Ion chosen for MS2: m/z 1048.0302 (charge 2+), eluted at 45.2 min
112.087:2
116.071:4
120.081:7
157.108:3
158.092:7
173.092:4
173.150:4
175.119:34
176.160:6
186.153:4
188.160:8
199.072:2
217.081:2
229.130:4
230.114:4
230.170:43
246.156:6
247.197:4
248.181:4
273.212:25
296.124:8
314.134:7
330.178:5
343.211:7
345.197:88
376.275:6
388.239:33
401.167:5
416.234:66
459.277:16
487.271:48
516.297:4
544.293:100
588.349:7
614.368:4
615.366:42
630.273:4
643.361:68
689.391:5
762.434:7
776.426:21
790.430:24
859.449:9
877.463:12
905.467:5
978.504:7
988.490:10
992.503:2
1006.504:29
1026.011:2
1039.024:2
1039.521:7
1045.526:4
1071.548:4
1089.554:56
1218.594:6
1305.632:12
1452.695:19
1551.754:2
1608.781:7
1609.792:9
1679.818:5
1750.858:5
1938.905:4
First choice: [TMT6plex]-N[Deamidated]AAGVFSEPSESTGAITAR
Confidence: 0.99
Also possible: -
Elemental formula: C86[13C]4H144N23[15N]O33
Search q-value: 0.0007
Measured neutral mass: 2094.046 Da
Order taken from the database: G14-T17
Peak identities: 112.087 -> immonium R-17; 120.081 -> immonium F; 157.108 -> y1-18; 158.092 -> y1-17; 173.092 -> internal TA; 175.119 -> y1; 199.072 -> internal SE-18; 217.081 -> internal SE; 229.130 -> y2-17; 230.114 -> internal TGA; 230.170 -> cleaved tag; 246.156 -> y2; 296.124 -> internal SEP-18; 314.134 -> internal SEP; 330.178 -> y3-17; 345.197 -> b1; 388.239 -> a2; 401.167 -> internal SEPS; 416.234 -> b2; 459.277 -> a3; 487.271 -> b3; 516.297 -> a4; 544.293 -> b4; 588.349 -> y6; 615.366 -> a5; 643.361 -> b5; 689.391 -> y7; 762.434 -> a6; 776.426 -> y8; 790.430 -> b6; 859.449 -> b7-18; 877.463 -> b7; 905.467 -> y9; 978.504 -> a8; 988.490 -> b8-18; 992.503 -> y10; 1006.504 -> b8; 1039.024 -> p-18(2+); 1039.521 -> p-17(2+); 1071.548 -> y11-18; 1089.554 -> y11; 1218.594 -> y12; 1305.632 -> y13; 1452.695 -> y14; 1551.754 -> y15; 1608.781 -> y16; 1609.792 -> y16 iso1; 1679.818 -> y17; 1750.858 -> y18

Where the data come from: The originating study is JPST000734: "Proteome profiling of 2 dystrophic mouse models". The sample is from Mus musculus. The digesting enzyme was trypsin. Which instrument and fragmentation? Q Exactive and HCD.